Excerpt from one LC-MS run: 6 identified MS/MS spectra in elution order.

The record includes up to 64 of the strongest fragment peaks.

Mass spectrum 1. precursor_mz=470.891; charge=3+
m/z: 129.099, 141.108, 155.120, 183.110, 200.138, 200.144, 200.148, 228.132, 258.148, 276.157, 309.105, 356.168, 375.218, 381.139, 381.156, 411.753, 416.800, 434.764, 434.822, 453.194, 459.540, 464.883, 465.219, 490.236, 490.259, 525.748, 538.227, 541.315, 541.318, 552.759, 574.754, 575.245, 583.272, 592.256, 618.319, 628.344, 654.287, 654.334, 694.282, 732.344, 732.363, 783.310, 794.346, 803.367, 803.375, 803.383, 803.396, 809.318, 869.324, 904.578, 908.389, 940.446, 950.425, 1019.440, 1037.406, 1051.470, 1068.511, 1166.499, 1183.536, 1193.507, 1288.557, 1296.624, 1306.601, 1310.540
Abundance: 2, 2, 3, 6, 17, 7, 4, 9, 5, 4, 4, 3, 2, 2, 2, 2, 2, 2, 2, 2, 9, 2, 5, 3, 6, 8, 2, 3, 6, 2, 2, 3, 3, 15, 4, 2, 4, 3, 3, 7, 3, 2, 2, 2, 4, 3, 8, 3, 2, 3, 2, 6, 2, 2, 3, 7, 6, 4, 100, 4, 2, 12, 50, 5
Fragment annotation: 276.157 y2; 375.218 y3; 490.259 y4; 618.319 y5; 732.344 y6; 803.383 y7; 940.446 y8; 1068.511 y9; 1183.536 y10; 1296.624 y11; 228.132 b2; 258.148 y2-H2O; 1051.470 y9-NH3; 525.748 y9-H2O++; 1166.499 y10-NH3; 583.272 y10-H2O++; 200.138 a2; 464.883 parent-H2O+++; 465.219 parent-NH3+++
Best hit: NIDQHANQDVEK
Assignment confidence: very strong, 99%
Elemental formula: C57H91N19O23

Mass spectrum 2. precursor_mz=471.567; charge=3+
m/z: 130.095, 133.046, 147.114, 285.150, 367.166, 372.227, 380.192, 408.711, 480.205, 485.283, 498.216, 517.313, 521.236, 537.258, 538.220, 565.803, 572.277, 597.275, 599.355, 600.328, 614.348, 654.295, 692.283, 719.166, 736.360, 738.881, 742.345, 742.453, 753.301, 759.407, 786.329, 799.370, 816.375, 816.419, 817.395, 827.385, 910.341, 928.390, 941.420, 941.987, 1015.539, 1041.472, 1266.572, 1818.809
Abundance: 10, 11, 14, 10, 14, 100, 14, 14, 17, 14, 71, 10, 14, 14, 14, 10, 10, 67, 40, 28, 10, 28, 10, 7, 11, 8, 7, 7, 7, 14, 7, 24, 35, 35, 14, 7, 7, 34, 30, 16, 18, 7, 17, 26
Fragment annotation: 147.114 y1; 372.227 y3; 599.355 y5; 380.192 y6++; 816.419 y7; 408.711 y7++; 367.166 b4; 498.216 b5; 597.275 b6; 654.295 b7; 928.390 b9; 1041.472 b10; 521.236 b10++; 1266.572 b12; 742.345 y6-NH3; 799.370 y7-NH3; 480.205 b5-H2O; 133.046 imm(C(cam))
Best hit: AHASMVGC[Carbamidomethyl]NLPQK
Assignment confidence: strong, 90%
Elemental formula: C58H97N19O18S2

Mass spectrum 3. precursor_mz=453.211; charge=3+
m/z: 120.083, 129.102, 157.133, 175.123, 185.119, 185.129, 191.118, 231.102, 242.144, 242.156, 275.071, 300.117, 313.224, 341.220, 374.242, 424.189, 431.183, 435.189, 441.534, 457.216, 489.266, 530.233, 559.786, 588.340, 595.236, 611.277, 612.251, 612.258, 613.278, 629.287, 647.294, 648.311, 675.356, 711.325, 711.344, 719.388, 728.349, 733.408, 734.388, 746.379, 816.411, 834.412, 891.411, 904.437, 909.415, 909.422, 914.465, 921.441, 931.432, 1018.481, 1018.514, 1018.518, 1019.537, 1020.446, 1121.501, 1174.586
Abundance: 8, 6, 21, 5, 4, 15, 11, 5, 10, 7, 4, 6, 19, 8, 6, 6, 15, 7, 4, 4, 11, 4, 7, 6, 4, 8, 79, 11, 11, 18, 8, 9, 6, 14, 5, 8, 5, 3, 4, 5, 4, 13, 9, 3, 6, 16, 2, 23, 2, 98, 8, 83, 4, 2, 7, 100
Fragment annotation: 612.258 y4; 711.325 y5; 909.422 y7; 647.294 b6; 746.379 b7; 1020.446 b9; 595.236 y4-NH3; 891.411 y7-H2O; 1121.501 y9-H2O; 629.287 b6-H2O; 728.349 b7-H2O; 191.118 a2; 120.083 imm(F)
Best hit: AFTEPTVC[Carbamidomethyl]NYR
Assignment confidence: strong, 90%
Elemental formula: C59H88N16O19S

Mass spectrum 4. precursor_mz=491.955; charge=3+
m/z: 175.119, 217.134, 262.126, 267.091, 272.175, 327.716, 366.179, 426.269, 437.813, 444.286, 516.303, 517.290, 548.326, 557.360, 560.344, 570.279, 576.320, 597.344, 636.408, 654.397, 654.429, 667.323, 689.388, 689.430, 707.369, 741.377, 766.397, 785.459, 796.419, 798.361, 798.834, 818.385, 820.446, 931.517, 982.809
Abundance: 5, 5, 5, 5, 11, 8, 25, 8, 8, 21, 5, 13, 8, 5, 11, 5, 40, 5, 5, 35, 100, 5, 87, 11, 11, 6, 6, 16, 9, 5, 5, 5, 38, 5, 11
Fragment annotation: 444.286 y4; 557.360 y5; 654.429 y6; 327.716 y6++; 785.459 y7; 366.179 b3; 576.320 b5; 689.388 b6; 820.446 b7; 426.269 y4-H2O; 636.408 y6-H2O; 548.326 a5
Best hit: VHEPIIMPLPTVK
Assignment confidence: very strong, 99%
Elemental formula: C69H116N16O17S

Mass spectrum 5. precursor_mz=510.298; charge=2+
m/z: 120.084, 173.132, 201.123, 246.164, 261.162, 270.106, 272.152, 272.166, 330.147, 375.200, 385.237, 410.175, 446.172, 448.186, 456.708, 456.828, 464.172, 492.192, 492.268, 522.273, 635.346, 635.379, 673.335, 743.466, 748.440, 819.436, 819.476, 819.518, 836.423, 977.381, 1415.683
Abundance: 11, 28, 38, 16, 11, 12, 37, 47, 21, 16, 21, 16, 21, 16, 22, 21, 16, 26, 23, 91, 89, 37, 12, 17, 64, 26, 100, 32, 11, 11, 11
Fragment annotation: 375.200 y3; 522.273 y4; 635.346 y5; 748.440 y6; 819.476 y7; 201.123 b2; 272.166 b3; 385.237 b4; 261.162 int. LF
Best hit: SLAILFEAR
Assignment confidence: very strong, 99%
Elemental formula: C47H78N12O13

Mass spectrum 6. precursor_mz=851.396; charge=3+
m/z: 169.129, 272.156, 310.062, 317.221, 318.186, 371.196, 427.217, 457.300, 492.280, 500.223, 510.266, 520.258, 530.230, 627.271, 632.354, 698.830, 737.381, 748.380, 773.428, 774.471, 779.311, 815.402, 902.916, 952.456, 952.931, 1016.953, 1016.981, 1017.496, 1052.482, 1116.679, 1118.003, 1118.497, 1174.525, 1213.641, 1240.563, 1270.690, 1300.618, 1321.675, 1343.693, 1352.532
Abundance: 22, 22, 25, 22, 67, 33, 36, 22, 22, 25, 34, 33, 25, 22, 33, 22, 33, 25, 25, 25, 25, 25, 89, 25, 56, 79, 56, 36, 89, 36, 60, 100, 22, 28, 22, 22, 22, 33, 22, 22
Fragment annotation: 317.221 y3; 510.266 y10++; 698.830 y13++; 902.916 y16++; 952.456 y17++; 1016.953 y18++; 1052.482 y19++; 1118.003 y20++; 1174.525 y21++; 318.186 b3; 520.258 b5; 748.380 b7; 1118.497 b20++; 371.196 int. EAAV
Best hit: GFIMAEVMNYDDFKTEGSEAAVK
Assignment confidence: strong, 90%
Elemental formula: C112H170N26O38S2

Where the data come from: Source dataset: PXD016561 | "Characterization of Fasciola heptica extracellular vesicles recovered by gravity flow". Organism of origin: Fasciola hepatica. The study characterises the protein cargo of extracellular vesicles released in vitro by adult Fasciola hepatica and isolated by a gravity flow dialysis method, comparing it with vesicles from differential centrifugation, and tests their immunomodulatory effects on murine dendritic cells. The deposited data are a shotgun proteomics identification of the gravity-flow vesicles. Sample details: material: extracellular vesicles from excretory-secretory products; time: adult stage, 5 h culture; extract: gravity flow dialysis isolation. The proteins had been digested by trypsin.